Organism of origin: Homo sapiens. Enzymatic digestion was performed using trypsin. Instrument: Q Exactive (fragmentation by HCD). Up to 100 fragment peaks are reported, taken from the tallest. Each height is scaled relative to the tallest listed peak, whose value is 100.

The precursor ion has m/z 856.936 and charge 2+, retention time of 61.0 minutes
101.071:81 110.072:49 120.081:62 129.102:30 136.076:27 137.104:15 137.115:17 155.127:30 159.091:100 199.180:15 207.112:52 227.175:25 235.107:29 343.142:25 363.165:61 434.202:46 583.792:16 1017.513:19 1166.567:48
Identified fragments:
- imm(W), 159.091
- imm(Q), 101.071
- imm(F), 120.081
- b3, 363.165
- a2, 207.112
- imm(H), 110.072
- y9, 1166.567
- b4, 434.202
- y1, 155.127
- b2, 235.107
- y1-H2O, 137.115
- y9^2, 583.792
Shortlist:
* SFQAIHQFNLEGWK(+8) [0.85]
Modified residues: a heavy SILAC label on K14 | Monoisotopic mass: 1711.8562 Da | Explained intensity: 79% | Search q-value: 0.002 | Source protein: Centromere protein P (CENPP, Q6IPU0) | Residues: 38-51 | Taxon: Homo sapiens | Observed mass: 1711.857 Da | Order not shown by the fragments: S1-F2, H6-W13